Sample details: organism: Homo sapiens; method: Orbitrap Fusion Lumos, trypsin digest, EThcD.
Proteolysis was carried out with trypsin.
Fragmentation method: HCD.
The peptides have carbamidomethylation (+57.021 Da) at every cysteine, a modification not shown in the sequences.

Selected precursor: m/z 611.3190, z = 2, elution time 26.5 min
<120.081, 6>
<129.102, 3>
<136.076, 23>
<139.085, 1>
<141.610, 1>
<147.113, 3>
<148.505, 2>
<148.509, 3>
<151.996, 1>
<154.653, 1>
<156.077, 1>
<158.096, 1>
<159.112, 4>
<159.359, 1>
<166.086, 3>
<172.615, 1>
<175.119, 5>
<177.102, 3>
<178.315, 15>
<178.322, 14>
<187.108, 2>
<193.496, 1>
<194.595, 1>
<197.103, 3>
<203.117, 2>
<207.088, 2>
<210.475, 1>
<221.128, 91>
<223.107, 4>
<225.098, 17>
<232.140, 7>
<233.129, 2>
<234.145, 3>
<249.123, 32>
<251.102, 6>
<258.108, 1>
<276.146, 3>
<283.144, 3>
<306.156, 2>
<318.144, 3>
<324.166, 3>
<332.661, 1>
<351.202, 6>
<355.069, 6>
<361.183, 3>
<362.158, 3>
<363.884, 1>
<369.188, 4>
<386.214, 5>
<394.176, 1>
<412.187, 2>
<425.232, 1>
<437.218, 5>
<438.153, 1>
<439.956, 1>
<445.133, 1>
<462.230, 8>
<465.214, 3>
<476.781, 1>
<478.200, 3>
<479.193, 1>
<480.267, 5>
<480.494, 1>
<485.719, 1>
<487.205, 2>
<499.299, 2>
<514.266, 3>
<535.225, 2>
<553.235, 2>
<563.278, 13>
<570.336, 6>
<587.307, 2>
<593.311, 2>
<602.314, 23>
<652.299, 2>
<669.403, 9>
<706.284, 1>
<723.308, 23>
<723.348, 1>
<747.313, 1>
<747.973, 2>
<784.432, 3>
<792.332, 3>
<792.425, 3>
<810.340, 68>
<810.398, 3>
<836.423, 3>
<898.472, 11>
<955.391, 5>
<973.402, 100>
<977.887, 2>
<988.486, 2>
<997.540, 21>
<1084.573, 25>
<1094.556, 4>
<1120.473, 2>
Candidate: HSVNDVALPNR
Estimated confidence: near certain
Other contenders: -
Theoretical neutral mass: 1220.6262 Da; Mass error: -2.2 ppm; Intensity explained: 22%; Bonds covered: 9 of 10; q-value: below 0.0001; Residues the ladder does not order: P9-N10
Ion assignments:
y1 175.119
y3 386.214
y4 499.299
y5 570.336
y6 669.403
y7 784.432
y8 898.472
y9 997.540
y10 1084.573
b2 225.098
b3 324.166
b5 553.235
b6 652.299
b7 723.348
b8 836.423
y3-NH3 369.188
b2-H2O 207.088
b3-H2O 306.156
b5-H2O 535.225
b6-NH3++ 318.144
a2 197.103
prec-H2O++ 602.314